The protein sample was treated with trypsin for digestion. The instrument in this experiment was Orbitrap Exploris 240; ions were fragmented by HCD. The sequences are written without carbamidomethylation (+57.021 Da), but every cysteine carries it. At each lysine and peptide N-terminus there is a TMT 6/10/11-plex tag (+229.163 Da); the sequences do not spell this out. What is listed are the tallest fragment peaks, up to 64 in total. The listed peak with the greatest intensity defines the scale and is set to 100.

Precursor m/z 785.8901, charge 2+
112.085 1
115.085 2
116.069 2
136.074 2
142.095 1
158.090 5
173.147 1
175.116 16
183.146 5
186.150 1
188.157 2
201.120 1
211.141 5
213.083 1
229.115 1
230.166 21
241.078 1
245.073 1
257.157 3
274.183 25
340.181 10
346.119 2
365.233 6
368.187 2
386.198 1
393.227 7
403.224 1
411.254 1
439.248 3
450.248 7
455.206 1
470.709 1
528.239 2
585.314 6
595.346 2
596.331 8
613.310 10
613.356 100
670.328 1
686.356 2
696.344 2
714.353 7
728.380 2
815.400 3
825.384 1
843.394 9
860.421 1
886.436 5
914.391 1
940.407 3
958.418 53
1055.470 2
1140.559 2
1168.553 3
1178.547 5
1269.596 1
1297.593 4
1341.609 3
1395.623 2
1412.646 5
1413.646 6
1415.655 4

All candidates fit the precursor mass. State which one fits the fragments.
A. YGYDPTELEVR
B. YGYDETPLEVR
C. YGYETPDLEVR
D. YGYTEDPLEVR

(D)
How many b and y ions match? 11 for A, 12 for B, 12 for C and 15 for D.

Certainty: confident, 99%
Peaks accounted for:
mz,ion
175.12,y1
274.18,y2
403.22,y3
613.36,y5
728.38,y6
1178.55,y10
393.23,b1
450.25,b2
613.31,b3
714.35,b4
843.39,b5
958.42,b6
1055.47,b7
1168.55,b8
1297.59,b9
158.09,y1-NH3
257.16,y2-NH3
386.20,y3-NH3
595.35,y5-H2O
596.33,y5-NH3
696.34,b4-H2O
825.38,b5-H2O
940.41,b6-H2O
365.23,a1
585.31,a3
686.36,a4
815.40,a5
1140.56,a8
1269.60,a9
183.15,internal-PL-CO
201.12,internal-EV-CO
211.14,internal-PL
213.08,internal-DP
229.12,internal-EV
245.07,internal-ED
340.18,internal-PLE
346.12,internal-TED
439.25,internal-PLEV
455.21,internal-EDPL
112.09,imm. R-NH3
136.07,imm. Y
230.17,intact tag